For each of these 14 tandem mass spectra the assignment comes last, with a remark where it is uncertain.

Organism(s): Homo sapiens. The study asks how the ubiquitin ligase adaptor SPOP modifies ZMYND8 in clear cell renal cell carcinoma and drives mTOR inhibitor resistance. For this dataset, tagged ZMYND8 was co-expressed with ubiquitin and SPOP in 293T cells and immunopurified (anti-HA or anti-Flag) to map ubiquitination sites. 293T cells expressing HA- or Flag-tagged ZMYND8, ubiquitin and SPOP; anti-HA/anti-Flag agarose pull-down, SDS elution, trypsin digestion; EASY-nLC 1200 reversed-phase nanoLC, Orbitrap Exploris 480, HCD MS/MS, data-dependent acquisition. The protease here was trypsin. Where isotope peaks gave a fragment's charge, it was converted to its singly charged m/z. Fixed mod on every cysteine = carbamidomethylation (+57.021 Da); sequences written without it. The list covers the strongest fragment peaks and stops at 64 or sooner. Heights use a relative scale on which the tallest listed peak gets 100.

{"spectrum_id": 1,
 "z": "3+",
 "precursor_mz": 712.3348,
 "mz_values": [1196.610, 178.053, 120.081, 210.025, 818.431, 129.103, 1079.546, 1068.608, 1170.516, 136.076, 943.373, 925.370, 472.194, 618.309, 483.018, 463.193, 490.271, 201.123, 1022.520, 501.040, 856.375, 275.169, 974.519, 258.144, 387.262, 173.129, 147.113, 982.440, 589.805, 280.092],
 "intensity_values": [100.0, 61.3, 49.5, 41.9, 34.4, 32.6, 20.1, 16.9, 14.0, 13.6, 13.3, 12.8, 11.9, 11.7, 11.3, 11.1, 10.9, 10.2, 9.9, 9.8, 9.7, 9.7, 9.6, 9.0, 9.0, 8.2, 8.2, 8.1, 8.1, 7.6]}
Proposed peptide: VSSHSDNESLGGFSIEDVQK - 90%
Protein's organism: Homo sapiens; Order not fixed by the main ion series: V1-S9, S14-I15, E16-V18
Labelled peaks: 120.081 imm(F), 129.103 y1-H2O, 147.113 y1, 258.144 y2-NH3, 275.169 y2, 463.193 b9-H2O^2, 472.194 b9^2, 618.309 y5, 818.431 y7, 925.370 b9-H2O, 943.373 b9, 1022.520 y9, 1079.546 y10, 1170.516 b12

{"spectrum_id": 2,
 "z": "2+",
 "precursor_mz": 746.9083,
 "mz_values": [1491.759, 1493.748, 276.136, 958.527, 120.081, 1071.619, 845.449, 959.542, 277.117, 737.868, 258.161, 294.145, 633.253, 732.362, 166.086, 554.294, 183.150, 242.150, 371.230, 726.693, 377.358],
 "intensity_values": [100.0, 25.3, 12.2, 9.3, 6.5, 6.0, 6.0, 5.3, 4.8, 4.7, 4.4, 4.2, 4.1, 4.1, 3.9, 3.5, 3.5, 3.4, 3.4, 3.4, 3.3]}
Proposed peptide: KLEMTELLLQQF - 99%
Protein's organism: Homo sapiens; Order not fixed by the main ion series: K1-E3, M4-E6
Labelled peaks: 120.081 imm(F), 166.086 y1, 276.136 y2-H2O, 277.117 y2-NH3, 294.145 y2, 371.230 b3, 732.362 b6, 845.449 b7, 958.527 b8, 1071.619 b9

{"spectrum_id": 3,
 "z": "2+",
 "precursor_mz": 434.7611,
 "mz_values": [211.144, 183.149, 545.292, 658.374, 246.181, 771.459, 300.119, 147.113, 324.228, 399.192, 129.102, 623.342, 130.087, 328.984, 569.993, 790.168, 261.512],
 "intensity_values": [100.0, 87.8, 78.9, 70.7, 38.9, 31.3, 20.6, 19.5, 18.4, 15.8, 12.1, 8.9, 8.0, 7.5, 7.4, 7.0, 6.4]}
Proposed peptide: PLLPSDVK - 99%
Protein's organism: Homo sapiens; Order not fixed by the main ion series: P4-D6
Labelled peaks: 129.102 y1-H2O, 130.087 y1-NH3, 147.113 y1, 183.149 a2, 211.144 b2, 246.181 y2, 300.119 internal PSD, 324.228 b3, 545.292 y5, 623.342 b6, 658.374 y6, 771.459 y7

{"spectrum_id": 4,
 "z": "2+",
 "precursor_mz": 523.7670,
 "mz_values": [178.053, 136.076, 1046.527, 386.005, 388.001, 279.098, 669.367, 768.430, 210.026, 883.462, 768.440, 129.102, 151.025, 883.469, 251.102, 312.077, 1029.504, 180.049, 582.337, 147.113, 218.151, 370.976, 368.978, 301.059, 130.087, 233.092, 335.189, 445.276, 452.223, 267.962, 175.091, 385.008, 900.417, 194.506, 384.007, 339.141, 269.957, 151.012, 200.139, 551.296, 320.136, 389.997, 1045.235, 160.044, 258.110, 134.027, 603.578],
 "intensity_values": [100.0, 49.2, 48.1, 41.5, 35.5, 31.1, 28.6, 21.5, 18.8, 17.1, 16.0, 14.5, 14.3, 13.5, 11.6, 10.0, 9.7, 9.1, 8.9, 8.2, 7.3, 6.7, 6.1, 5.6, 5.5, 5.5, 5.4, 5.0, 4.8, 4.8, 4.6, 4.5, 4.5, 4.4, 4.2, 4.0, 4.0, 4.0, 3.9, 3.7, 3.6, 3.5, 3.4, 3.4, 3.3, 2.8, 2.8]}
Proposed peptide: YDVSHNIAK - 99%
Protein's organism: Homo sapiens; Order not fixed by the main ion series: N6-I7
Labelled peaks: 129.102 y1-H2O, 130.087 y1-NH3, 136.076 imm(Y), 147.113 y1, 200.139 y2-H2O, 218.151 y2, 251.102 a2, 279.098 b2, 335.189 y6^2, 339.141 internal SHN, 445.276 y4, 452.223 internal SHNI, 582.337 y5, 669.367 y6, 768.440 y7, 883.462 y8, 900.417 b8, 1046.527 precursor

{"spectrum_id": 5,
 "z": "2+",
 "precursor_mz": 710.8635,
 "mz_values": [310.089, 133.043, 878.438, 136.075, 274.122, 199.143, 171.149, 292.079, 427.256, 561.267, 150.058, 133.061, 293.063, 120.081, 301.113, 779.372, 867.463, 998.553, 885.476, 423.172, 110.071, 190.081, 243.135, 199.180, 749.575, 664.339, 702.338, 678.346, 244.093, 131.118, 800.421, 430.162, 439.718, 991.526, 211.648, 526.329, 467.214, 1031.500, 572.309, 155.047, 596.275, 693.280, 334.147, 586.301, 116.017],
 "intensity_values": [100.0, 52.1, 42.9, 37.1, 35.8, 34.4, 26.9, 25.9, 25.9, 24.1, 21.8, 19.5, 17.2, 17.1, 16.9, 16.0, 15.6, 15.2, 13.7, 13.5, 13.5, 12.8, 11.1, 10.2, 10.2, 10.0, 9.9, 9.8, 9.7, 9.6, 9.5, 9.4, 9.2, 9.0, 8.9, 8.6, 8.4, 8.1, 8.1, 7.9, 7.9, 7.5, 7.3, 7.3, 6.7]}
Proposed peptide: VVLDVGSGTGILCM - 99%
Protein's organism: Homo sapiens; Order not fixed by the main ion series: L3-D4, G6-G10
Labelled peaks: 133.043 imm(C(cam)), 150.058 y1, 171.149 a2, 199.143 b2, 292.079 y2-H2O, 310.089 y2, 423.172 y3, 427.256 b4, 526.329 b5, 702.338 precursor-NH3^2, 867.463 b10-H2O, 885.476 b10, 998.553 b11

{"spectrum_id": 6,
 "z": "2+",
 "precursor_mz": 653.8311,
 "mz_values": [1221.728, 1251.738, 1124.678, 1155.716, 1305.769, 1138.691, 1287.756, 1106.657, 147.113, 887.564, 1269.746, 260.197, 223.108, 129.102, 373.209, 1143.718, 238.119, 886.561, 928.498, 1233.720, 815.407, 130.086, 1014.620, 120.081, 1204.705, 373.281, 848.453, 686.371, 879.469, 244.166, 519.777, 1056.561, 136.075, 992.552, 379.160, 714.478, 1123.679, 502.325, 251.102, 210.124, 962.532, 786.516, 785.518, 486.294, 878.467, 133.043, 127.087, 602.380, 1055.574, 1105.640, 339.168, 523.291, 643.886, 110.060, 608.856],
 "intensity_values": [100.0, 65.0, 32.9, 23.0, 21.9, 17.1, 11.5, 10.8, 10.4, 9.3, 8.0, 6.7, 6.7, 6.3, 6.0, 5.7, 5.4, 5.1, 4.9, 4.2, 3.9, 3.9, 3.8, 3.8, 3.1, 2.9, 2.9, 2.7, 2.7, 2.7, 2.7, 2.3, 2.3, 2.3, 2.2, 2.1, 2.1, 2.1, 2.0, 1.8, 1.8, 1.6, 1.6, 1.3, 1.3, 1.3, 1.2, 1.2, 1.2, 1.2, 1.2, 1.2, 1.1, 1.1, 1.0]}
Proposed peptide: SYQLEAELPEK - 90%
Protein's organism: Homo sapiens; Order not fixed by the main ion series: S1-Y2, A6-E7, P9-E10
Labelled peaks: 129.102 y1-H2O, 130.086 y1-NH3, 136.075 imm(Y), 147.113 y1, 223.108 a2, 251.102 b2, 373.209 y3, 379.160 b3, 486.294 y4, 519.777 y9-H2O^2, 686.371 y6, 815.407 y7, 928.498 y8, 1056.561 y9

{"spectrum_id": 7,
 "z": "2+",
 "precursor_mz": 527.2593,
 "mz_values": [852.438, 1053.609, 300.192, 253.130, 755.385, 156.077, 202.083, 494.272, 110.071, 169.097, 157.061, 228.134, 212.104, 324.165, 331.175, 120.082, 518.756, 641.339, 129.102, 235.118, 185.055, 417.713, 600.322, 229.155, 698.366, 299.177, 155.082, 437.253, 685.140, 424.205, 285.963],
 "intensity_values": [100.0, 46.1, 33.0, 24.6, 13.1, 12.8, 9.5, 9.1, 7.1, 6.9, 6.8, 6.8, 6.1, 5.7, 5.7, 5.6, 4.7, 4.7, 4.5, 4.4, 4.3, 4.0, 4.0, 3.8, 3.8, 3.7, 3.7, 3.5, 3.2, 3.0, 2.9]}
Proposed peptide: SNPGGFGIAPH - 99%
Protein's organism: Homo sapiens; Order not fixed by the main ion series: S1-N2
Labelled peaks: 110.071 imm(H), 120.082 imm(F), 155.082 internal PG, 156.077 y1, 169.097 internal AP, 185.055 b2-NH3, 202.083 b2, 212.104 internal NP, 235.118 y2-H2O, 253.130 y2, 324.165 y3, 437.253 y4, 494.272 y5, 641.339 y6, 698.366 y7, 755.385 y8, 852.438 y9

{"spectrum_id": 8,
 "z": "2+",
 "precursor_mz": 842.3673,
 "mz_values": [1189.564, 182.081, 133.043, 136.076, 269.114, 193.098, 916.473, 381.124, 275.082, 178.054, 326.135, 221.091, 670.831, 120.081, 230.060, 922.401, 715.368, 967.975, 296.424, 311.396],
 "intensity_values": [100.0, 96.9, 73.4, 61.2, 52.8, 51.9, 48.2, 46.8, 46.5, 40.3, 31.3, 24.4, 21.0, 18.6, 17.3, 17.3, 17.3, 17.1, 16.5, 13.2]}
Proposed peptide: GYCNPGIHLCSVGSY - 99%
Protein's organism: Homo sapiens; Order not fixed by the main ion series: G1-Y2, P5-I7, H8-V12
Labelled peaks: 133.043 imm(C(cam)), 136.076 imm(Y), 182.081 y1, 193.098 a2, 221.091 b2, 269.114 y2, 275.082 internal CN, 326.135 y3, 381.124 b3, 922.401 y8, 1189.564 y11

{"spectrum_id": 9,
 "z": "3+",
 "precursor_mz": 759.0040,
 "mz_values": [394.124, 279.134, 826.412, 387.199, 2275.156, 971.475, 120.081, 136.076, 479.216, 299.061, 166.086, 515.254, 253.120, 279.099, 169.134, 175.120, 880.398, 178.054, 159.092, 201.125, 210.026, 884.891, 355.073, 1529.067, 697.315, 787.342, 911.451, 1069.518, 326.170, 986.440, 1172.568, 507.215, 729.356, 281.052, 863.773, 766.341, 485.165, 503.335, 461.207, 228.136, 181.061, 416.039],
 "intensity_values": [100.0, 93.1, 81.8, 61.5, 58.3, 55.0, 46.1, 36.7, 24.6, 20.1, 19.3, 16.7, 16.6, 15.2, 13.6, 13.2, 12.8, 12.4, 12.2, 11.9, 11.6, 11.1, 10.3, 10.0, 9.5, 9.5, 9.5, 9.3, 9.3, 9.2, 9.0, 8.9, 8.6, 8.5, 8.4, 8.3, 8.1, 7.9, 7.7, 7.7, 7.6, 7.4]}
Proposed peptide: YDDIPVEATGNNCPPHIESF - 90%
Protein's organism: Homo sapiens; Order not fixed by the main ion series: Y1-D2, P5-N12, P15-E18
Labelled peaks: 120.081 imm(F), 136.076 imm(Y), 166.086 y1, 253.120 y2, 279.099 b2, 326.170 internal DIP, 394.124 b3, 479.216 a4, 507.215 b4, 729.356 y6, 826.412 y7, 884.891 y16^2, 986.440 y8

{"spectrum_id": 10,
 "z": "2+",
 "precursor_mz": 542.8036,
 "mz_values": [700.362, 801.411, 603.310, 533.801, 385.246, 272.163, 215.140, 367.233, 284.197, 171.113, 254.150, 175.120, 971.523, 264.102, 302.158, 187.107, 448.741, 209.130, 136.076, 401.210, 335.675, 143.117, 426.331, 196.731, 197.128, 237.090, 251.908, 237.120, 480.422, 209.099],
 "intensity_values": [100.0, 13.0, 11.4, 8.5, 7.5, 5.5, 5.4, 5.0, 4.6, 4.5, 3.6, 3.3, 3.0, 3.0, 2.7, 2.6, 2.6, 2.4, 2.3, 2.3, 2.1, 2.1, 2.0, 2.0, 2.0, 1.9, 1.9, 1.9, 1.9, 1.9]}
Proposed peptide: LGLTPPTTER - 99%
Protein's organism: Homo sapiens; Order not fixed by the main ion series: P6-E9
Labelled peaks: 143.117 a2, 171.113 b2, 175.120 y1, 197.128 internal LT-H2O, 215.140 internal LT, 254.150 internal GLT-H2O, 272.163 internal GLT, 284.197 b3, 302.158 y5^2, 367.233 b4-H2O, 385.246 b4, 401.210 y7^2, 533.801 precursor-H2O^2, 603.310 y5, 700.362 y6, 801.411 y7, 971.523 y9

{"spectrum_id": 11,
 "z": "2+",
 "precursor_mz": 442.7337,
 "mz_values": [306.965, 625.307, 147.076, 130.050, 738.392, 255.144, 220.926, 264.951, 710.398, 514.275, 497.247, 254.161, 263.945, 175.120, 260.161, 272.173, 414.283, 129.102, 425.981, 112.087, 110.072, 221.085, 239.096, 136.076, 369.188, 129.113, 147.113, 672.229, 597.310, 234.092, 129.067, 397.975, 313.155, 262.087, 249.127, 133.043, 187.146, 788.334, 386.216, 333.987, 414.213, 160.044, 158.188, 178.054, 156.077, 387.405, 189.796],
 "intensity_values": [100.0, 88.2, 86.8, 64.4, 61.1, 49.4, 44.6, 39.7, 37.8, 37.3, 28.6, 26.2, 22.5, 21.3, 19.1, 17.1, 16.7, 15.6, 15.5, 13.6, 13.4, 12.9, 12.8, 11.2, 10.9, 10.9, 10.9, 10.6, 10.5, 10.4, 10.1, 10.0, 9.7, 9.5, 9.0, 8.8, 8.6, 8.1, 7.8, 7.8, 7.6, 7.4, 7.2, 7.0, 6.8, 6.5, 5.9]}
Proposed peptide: RPDQQLQ - 95%
Protein's organism: Homo sapiens; Order not fixed by the main ion series: R1-P2
Labelled peaks: 112.087 imm(R-NH3), 129.067 y1-H2O, 129.113 a1, 130.050 y1-NH3, 147.076 y1, 249.127 b4^2, 254.161 b2, 260.161 y2, 313.155 b5^2, 369.188 b3, 497.247 b4, 597.310 a5, 625.307 b5, 710.398 a6, 738.392 b6

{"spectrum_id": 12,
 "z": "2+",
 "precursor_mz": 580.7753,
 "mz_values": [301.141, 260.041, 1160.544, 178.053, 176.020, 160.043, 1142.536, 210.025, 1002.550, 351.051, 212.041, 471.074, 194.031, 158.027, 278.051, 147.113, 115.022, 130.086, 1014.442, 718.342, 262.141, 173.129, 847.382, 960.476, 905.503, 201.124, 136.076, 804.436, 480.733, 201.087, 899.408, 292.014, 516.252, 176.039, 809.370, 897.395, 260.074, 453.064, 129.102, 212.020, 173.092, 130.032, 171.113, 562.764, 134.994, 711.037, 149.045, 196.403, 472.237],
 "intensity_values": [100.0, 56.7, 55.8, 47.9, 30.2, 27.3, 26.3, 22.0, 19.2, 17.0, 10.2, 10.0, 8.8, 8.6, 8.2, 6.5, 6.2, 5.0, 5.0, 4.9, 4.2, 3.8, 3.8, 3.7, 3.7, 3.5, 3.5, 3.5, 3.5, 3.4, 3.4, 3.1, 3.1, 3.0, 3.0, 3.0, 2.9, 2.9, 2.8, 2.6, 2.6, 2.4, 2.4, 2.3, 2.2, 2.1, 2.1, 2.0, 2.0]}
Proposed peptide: EAIEGTYIDK + a sodium ion in place of a proton (+21.982 Da) (site open) - 40%
Labelled peaks: 129.102 y1-H2O, 130.086 y1-NH3, 136.076 imm(Y), 147.113 y1, 173.092 a2, 201.087 b2, 262.141 y2, 480.733 y8^2, 516.252 y9^2, 847.382 y7, 899.408 b8, 960.476 y8, 1014.442 b9, 1160.544 precursor

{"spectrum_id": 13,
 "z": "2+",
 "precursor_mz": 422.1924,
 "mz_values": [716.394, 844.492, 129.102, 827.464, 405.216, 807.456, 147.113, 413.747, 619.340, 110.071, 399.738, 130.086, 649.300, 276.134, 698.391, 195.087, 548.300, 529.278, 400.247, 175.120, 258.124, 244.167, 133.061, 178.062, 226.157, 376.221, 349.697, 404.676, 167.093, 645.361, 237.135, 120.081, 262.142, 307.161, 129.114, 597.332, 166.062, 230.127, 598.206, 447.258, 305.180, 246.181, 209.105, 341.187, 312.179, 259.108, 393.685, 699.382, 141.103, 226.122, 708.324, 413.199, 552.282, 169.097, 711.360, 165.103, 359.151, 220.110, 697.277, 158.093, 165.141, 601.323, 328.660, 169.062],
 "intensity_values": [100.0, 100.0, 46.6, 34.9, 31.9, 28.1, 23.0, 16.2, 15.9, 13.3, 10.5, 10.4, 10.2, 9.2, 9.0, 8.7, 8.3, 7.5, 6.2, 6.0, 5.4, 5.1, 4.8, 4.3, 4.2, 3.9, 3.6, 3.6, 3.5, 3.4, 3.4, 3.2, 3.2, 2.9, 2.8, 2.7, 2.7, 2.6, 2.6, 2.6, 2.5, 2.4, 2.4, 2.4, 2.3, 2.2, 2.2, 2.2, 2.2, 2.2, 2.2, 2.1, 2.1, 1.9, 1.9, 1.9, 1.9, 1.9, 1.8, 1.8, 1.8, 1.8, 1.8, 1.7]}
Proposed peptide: none found

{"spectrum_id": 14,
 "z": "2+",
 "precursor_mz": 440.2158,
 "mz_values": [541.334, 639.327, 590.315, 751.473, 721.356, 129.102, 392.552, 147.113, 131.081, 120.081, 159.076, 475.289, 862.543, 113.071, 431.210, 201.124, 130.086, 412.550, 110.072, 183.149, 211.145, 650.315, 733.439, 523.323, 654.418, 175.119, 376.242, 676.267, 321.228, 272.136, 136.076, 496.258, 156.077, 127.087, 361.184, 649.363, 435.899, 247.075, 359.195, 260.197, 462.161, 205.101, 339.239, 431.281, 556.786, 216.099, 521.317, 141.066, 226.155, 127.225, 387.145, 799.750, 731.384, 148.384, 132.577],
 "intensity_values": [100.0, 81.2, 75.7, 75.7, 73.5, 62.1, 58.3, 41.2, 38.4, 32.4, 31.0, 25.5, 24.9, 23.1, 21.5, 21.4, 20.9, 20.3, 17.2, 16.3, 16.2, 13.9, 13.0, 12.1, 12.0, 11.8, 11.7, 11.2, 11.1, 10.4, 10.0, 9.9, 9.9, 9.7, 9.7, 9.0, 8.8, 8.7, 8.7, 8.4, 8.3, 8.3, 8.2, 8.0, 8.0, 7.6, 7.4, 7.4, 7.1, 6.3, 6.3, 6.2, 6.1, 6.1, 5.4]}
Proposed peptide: GTMDSQIK - 99%
Protein's organism: Homo sapiens; Order not fixed by the main ion series: G1-T2, S5-Q6
Labelled peaks: 129.102 y1-H2O, 130.086 y1-NH3, 131.081 a2, 141.066 b2-H2O, 147.113 y1, 159.076 b2, 260.197 y2, 361.184 y6^2, 431.210 precursor-H2O^2, 475.289 y4, 590.315 y5, 721.356 y6